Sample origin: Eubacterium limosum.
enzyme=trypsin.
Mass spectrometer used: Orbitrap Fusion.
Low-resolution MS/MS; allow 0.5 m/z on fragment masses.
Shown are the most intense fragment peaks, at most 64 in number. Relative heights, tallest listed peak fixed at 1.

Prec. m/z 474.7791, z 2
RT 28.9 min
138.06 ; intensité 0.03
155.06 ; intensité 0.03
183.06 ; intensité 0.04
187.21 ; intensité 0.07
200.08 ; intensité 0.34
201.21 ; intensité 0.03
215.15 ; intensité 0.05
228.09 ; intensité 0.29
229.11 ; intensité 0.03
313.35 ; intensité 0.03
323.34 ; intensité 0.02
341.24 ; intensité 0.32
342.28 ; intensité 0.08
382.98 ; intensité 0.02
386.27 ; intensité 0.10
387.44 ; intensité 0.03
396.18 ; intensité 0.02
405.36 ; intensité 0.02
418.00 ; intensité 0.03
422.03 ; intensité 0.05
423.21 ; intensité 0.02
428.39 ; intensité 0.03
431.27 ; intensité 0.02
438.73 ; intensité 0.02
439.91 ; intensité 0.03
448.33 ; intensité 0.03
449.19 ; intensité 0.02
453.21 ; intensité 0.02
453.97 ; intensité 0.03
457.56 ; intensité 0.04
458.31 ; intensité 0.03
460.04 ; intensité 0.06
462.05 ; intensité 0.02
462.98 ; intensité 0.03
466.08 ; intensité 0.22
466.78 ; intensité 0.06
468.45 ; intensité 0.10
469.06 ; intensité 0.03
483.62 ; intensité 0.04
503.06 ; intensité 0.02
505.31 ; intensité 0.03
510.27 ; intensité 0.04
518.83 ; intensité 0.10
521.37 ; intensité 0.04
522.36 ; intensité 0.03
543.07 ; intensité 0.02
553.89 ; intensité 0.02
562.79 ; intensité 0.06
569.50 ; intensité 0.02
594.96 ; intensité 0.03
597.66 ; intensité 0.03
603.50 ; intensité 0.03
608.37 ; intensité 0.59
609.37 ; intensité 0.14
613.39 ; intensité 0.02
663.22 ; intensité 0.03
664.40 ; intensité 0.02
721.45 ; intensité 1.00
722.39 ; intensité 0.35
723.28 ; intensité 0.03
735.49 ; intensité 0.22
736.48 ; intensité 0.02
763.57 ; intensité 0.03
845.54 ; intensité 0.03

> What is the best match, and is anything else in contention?
NLISVFQK
Certainty: 99%
Other contenders: -

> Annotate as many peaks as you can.
721.45: y6 | 608.37: y5 | 722.39: y6 13C | 200.08: a2 | 341.24: b3 | 228.09: b2 | 466.08: parent-H2O++ | 609.37: y5 13C | 521.37: y4 | 510.27: b5-NH3 | 428.39: b4

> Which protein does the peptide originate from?
ABC transporter ATP-binding protein (B2M23_00710, A0AAC9QR59), residues 172 to 179 (not unique: other genes encoding it, 1).

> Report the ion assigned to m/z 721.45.
Peak m/z 721.45 -> y6: the last 6 residues (ISVFQK), charge 1+.

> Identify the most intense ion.
The peak at m/z 721.45 belongs to y6, i.e. the last 6 residues (ISVFQK), charge 1+.